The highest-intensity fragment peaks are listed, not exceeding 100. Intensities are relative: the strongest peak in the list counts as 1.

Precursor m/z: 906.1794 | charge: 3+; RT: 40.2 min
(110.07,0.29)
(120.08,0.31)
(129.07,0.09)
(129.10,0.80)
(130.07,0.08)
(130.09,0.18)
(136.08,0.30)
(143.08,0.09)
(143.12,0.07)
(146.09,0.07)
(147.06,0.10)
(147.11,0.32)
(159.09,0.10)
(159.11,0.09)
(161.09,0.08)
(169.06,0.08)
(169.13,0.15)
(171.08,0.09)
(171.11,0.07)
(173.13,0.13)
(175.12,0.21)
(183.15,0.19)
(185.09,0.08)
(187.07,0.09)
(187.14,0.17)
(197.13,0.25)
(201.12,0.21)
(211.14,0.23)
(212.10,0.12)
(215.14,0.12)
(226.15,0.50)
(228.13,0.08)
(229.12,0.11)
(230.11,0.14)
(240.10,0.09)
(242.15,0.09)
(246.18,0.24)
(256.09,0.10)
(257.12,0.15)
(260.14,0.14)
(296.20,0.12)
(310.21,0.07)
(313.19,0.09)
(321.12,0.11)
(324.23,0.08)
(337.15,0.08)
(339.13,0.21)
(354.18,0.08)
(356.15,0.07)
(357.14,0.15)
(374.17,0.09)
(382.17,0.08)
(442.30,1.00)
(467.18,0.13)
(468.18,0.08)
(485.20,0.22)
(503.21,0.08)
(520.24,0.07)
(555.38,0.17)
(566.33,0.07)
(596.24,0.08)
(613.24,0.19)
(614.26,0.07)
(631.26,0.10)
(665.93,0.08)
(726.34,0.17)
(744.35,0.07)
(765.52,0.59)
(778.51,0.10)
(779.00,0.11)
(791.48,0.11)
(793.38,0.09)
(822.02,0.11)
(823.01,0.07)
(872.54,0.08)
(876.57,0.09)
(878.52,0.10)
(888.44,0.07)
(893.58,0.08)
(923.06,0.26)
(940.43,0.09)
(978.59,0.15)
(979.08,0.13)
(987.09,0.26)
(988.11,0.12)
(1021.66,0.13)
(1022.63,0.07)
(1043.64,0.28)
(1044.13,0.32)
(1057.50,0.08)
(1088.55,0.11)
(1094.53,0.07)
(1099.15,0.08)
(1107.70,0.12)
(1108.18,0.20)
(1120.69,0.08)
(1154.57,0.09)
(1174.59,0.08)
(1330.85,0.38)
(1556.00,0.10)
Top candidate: EGSTQQLQTTSPKPLVQQPILPVVK, 0.99
Mods: none
Formula: C121H206N32O38
Calculated mass: 2715.5171 Da
Protein's organism: Homo sapiens
Measured neutral mass: 2715.516 Da
Fragment annotation:
442.30	y4
129.10	y1-H2O
765.52	y7
1330.85	y12
147.11	y1
1043.64	y19 2+
923.06	y17 2+
987.09	y18 2+
246.18	y2
485.20	b5-H2O
130.09	y1-NH3
726.34	b7-H2O
555.38	y5
978.59	y18-NH3 2+
357.14	b4-H2O
173.13	y3 2+
1021.66	y9
296.20	internal-PVV
822.02	y15 2+
1556.00	y14
778.51	y14 2+
631.26	b6
256.09	b3-H2O
374.17	internal-GSTQ
313.19	internal-SPK
187.07	b2
893.58	y8
503.21	b5
169.06	b2-H2O
1099.15	y20-NH3 2+
354.18	internal-QQP
665.93	y12 2+
1057.50	b10-NH3
324.23	internal-PIL
1120.69	y10
872.54	y16 2+
566.33	internal-PLVQQ
744.35	b7
310.21	internal-PLV

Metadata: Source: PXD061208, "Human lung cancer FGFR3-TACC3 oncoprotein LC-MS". Species of origin: Homo sapiens. Experimental condition: strain: A549; material: cell lysate immunoprecipitate; genotype: FGFR3 overexpression; extract: anti-FLAG immunoprecipitation. Digestion was done with trypsin. Instrument and fragmentation method: Orbitrap Exploris 480, HCD.